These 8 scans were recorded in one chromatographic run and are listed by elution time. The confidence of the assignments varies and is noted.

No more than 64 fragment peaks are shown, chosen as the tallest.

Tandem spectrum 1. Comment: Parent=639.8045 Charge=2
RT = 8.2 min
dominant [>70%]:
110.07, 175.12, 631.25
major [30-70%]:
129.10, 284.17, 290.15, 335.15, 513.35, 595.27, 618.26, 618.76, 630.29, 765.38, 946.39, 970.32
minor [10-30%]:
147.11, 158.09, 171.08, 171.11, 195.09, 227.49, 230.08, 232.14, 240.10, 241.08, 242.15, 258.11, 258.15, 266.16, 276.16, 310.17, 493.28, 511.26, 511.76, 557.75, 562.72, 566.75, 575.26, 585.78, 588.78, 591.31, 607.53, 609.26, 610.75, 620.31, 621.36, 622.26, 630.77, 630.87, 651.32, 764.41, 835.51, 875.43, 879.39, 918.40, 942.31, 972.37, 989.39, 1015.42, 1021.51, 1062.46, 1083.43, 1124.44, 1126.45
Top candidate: no reliable match

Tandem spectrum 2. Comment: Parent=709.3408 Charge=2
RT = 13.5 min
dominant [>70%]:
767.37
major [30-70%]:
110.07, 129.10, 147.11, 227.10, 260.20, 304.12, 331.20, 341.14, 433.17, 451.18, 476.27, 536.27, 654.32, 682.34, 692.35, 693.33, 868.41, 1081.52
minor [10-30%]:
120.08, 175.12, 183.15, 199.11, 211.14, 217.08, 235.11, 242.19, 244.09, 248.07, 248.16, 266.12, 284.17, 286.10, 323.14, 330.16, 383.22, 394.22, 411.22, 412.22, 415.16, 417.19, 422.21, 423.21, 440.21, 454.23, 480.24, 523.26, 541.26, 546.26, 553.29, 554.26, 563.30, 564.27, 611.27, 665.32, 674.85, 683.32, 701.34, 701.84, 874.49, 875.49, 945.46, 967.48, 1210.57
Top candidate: no reliable match

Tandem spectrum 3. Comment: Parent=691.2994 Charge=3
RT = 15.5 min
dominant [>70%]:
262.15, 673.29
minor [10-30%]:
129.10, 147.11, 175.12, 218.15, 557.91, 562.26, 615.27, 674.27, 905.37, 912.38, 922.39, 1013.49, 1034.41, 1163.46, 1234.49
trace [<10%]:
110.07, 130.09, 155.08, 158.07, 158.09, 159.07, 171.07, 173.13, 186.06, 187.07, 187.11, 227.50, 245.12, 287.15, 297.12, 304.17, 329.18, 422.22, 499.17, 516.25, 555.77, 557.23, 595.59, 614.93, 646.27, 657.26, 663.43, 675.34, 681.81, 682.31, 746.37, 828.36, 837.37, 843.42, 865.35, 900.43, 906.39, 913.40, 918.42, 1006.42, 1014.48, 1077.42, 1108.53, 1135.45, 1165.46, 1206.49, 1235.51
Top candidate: no reliable match

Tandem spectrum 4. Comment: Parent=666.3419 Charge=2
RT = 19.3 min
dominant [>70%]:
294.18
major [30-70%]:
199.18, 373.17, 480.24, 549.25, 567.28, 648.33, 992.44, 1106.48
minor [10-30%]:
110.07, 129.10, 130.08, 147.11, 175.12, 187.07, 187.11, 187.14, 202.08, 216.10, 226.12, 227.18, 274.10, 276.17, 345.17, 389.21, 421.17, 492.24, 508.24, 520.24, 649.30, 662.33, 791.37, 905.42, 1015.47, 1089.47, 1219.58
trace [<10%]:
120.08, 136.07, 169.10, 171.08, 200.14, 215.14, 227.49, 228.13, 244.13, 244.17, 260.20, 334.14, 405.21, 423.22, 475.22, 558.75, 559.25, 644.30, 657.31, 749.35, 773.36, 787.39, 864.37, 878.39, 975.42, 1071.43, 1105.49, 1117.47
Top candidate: no reliable match

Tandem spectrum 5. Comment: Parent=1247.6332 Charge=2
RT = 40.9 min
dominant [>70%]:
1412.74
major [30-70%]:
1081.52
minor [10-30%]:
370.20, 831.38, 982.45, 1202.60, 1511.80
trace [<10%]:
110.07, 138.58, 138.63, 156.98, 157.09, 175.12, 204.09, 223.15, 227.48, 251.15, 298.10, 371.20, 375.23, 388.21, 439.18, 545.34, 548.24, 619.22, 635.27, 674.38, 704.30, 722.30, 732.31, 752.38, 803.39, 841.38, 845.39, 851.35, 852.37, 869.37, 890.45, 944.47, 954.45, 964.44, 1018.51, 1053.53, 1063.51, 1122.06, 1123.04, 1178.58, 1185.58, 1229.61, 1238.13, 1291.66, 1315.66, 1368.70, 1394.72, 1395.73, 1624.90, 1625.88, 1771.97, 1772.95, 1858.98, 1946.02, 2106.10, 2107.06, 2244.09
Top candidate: unassigned

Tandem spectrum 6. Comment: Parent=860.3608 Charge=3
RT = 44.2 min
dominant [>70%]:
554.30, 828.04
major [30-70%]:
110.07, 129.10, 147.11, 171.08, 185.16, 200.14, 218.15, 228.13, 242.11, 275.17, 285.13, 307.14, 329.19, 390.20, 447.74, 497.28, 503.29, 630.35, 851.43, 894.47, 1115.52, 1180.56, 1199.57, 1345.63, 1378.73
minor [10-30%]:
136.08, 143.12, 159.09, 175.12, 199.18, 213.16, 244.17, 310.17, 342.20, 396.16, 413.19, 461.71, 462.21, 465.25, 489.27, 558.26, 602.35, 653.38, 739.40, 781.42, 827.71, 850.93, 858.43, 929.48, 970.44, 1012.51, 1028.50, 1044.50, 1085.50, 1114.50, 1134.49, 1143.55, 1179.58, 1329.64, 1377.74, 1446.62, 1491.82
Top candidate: unidentified

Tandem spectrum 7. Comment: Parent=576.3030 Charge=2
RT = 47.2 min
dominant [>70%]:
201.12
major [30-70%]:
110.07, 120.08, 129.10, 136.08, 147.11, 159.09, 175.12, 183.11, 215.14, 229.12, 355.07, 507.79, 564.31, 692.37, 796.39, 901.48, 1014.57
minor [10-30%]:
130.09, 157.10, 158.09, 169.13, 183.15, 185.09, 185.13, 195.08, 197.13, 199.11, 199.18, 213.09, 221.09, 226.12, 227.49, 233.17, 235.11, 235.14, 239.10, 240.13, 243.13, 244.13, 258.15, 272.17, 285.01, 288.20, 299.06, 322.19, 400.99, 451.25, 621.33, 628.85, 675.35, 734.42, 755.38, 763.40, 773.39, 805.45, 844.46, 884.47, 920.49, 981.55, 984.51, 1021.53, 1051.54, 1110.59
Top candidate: not identified

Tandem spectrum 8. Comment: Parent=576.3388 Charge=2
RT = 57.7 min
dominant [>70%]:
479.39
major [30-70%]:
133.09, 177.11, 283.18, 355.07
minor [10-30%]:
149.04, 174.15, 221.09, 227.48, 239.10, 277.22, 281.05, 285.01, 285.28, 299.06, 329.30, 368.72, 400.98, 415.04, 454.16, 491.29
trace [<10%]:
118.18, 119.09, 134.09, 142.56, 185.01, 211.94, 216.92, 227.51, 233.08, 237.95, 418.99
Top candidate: unidentified

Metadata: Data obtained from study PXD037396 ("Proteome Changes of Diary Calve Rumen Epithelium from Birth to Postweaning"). Sample organism: Bos taurus. Sample details: strain: Holstein; material: rumen epithelium. For digestion, trypsin was used. Mass spectrometer Q Exactive HF, fragmentation HCD.